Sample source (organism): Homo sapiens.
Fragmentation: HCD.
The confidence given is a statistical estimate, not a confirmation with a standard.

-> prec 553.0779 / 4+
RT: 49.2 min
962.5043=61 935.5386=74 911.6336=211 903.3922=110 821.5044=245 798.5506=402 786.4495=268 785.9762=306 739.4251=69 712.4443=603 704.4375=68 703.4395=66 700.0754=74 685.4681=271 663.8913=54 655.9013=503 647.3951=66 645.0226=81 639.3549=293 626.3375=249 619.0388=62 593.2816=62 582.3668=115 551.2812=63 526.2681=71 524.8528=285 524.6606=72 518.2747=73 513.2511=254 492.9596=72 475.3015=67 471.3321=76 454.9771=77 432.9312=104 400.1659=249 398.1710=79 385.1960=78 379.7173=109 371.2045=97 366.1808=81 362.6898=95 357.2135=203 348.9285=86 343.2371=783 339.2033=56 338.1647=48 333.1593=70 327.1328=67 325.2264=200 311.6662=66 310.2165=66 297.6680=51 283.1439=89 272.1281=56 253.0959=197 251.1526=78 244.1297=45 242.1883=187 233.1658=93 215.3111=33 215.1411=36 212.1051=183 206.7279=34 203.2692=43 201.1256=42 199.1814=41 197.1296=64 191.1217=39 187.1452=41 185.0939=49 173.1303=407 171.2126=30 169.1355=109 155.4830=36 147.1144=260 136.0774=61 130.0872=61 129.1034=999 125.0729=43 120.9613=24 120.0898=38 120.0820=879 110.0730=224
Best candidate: LKDPNAFLFDHLLTLKPVK (confidence 99%)
Matched intensity: 73%
From protein: Eukaryotic translation initiation factor 3 subunit M (EIF3M, Q7L2H7)
Protein's organism: Homo sapiens
Precursor neutral mass: 2208.282 Da
Order not fixed by the main ion series: L1-K2, P4-N5, T14-L15, P17-V18
Identified fragments:
129.1034 → y1-H2O
120.0820 → F immonium
343.2371 → y3
712.4443 → y12++
655.9013 → y11++
798.5506 → y7
785.9762 → y13++
639.3549 → b6
524.8528 → y9++
685.4681 → y6
147.1144 → y1
513.2511 → int(LFDH)
400.1659 → int(FDH)
821.5044 → y14++
110.0730 → H immonium
911.6336 → y8
357.2135 → b3
325.2264 → y3-H2O
253.0959 → int(DH)
242.1883 → b2
212.1051 → int(PN)
582.3668 → y10++
169.1355 → int(PV-CO)
283.1439 → int(PNA)
366.1808 → int(DHL)
398.1710 → int(DPNA)
385.1960 → b7-NH3++
251.1526 → int(HL)
471.3321 → y4
333.1593 → int(NAF)
475.3015 → y12+++
327.1328 → int(DPN)
703.4395 → y12-H2O++
647.3951 → y11-NH3++
311.6662 → b6-NH3++
197.1296 → int(PV)
551.2812 → b5-NH3
130.0872 → y1-NH3
339.2033 → b3-H2O
244.1297 → int(KD)
187.1452 → int(LT-CO)
215.1411 → int(LT)